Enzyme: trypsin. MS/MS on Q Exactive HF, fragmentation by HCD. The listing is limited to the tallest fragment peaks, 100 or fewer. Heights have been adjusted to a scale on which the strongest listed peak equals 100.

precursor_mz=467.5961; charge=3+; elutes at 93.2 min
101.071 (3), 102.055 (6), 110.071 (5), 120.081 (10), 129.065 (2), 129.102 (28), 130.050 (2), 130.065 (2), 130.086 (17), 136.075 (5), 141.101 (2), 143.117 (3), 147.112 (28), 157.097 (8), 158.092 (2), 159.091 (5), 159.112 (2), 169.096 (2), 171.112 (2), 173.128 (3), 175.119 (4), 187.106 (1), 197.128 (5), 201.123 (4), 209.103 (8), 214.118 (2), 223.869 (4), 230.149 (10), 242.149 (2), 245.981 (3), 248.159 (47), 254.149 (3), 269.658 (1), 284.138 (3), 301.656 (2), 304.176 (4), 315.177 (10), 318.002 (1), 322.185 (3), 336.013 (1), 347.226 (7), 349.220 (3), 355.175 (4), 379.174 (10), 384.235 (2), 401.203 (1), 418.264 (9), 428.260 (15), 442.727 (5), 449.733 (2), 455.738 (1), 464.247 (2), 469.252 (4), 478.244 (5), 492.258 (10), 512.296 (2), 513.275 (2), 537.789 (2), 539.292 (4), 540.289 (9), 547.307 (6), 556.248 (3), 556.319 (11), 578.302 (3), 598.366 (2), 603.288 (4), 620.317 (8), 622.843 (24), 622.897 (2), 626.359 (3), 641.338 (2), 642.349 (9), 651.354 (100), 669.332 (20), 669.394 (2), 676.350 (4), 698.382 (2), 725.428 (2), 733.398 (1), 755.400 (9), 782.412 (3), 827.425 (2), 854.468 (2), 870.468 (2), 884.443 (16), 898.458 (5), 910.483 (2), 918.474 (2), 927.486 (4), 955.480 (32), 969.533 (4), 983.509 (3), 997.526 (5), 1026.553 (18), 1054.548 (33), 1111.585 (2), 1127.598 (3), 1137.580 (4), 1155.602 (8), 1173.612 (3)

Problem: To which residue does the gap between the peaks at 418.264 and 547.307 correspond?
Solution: The spacing of 129.043 matches glutamate (E), whose residue mass is 129.043.

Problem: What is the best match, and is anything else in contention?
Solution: {"VGGLRELEEAVTK": "99%"}

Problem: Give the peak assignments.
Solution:
- y1, 147.112
- y2, 248.159
- y3, 347.226
- y4, 418.264
- y5, 547.307
- y6, 676.350
- y8, 918.474
- y9 2+, 537.789
- y11 2+, 622.843
- y12 2+, 651.354
- b2, 157.097
- b3, 214.118
- b7, 725.428
- b8, 854.468
- b9, 983.509
- b9 2+, 492.258
- b10, 1054.548
- y1-NH3, 130.086
- y2-H2O, 230.149
- y4-NH3 2+, 201.123
- y12-H2O 2+, 642.349
- a2, 129.102
- a10, 1026.553
- internal GL-CO, 143.117
- internal GL, 171.112
- internal GGLR, 384.235
- internal EAVT, 401.203
- imm E, 102.055

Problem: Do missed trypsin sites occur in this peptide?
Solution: 1, located after R5.

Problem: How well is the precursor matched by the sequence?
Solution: Error -0.4 ppm vs. calculated m/z 467.5963.

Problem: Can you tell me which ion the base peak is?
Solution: mz=651.354; ion=y12 2+; description=the last 12 residues (GGLRELEEAVTK), charge 2+